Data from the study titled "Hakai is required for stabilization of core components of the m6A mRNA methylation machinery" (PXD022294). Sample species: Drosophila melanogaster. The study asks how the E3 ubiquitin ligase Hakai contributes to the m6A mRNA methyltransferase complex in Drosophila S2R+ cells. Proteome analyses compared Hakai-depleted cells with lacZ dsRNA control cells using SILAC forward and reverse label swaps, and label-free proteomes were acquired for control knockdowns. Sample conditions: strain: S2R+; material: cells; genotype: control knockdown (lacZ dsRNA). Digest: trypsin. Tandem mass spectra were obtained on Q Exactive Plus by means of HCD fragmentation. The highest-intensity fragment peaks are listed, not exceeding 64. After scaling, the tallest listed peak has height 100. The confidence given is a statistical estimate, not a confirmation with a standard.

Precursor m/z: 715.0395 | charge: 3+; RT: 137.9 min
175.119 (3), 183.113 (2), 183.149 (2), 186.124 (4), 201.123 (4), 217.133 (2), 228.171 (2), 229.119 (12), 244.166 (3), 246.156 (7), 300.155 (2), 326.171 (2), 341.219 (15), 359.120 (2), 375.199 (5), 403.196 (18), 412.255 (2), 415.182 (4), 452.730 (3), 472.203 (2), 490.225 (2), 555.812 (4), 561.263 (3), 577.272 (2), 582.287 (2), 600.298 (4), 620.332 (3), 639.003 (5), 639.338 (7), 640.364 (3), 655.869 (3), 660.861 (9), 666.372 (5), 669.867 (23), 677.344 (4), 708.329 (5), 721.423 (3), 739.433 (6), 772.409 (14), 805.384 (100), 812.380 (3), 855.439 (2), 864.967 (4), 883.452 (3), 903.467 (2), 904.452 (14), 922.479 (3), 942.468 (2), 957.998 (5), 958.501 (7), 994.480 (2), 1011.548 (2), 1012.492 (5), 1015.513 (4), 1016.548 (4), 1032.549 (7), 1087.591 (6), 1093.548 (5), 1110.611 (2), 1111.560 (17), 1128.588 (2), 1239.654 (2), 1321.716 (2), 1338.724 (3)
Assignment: LDADGKPDLSVKVPFADEAR
Conf.: 0.99
Other contenders: none
Mods: none | Calculated monoisotopic mass: 2142.0957 Da | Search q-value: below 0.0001 | Protein: Staphylococcal nuclease domain-containing protein 1 (Tudor-SN, Q9W0S7) | Taxon: Drosophila melanogaster | Precursor neutral mass: 2142.097 Da | Residues whose order the peaks leave open: P7-D8, L9-S10
Peak labels:
  175.119 y1
  186.124 internal GK
  201.123 a2
  228.171 internal VK
  229.119 b2
  246.156 y2
  300.155 b3
  326.171 internal PDL
  359.120 internal DADG
  375.199 y3
  403.196 y7²⁺
  415.182 b4
  452.730 y8²⁺
  472.203 b5
  490.225 y4
  561.263 y5
  582.287 b6-H2O
  600.298 b6
  620.332 b12²⁺
  639.003 y18³⁺
  639.338 y18³⁺+i
  640.364 internal PDLSVK
  660.861 b13-H2O²⁺
  666.372 y12²⁺
  669.867 b13²⁺
  677.344 y19³⁺
  708.329 y6
  772.409 y14²⁺
  805.384 y7
  812.380 b8
  864.967 y16²⁺
  904.452 y8
  922.479 y17²⁺
  957.998 y18²⁺
  958.501 y18²⁺+i
  994.480 b10-H2O
  1012.492 b10
  1015.513 y19²⁺
  1032.549 y9
  1093.548 b11-H2O
  1111.560 b11
  1239.654 b12
  1338.724 b13